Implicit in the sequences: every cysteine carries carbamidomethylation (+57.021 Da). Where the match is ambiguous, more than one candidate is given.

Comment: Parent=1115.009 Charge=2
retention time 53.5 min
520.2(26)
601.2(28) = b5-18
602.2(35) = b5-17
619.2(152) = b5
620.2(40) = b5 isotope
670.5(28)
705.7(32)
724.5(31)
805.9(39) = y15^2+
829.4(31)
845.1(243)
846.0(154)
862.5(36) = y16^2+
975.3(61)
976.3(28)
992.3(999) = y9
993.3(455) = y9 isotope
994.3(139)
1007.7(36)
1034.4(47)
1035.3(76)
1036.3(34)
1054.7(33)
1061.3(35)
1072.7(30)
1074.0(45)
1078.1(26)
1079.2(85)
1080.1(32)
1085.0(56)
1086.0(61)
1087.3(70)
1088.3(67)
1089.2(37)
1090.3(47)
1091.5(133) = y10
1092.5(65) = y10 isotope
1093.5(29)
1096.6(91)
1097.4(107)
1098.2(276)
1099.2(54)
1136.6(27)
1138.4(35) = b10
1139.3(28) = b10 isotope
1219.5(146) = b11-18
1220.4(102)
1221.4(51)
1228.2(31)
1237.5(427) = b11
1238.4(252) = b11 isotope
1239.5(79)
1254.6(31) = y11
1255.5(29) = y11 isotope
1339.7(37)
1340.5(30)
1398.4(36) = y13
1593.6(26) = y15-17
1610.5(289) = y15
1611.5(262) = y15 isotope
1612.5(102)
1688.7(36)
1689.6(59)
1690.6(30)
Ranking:
1. VDQYLPDGSYVPGNNNSFDK: fairly confident
Modified residues: none; Chemical formula: C98H141N25O35; Monoisotopic mass: 2228.0022 Da; Stretches of unproven order: V1-Y4, P6-D7, G8-S9, P12-K20

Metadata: The proteins were cleaved with trypsin. Fragmentation = CID. Fragment masses are of low resolution, good to about 0.5 m/z.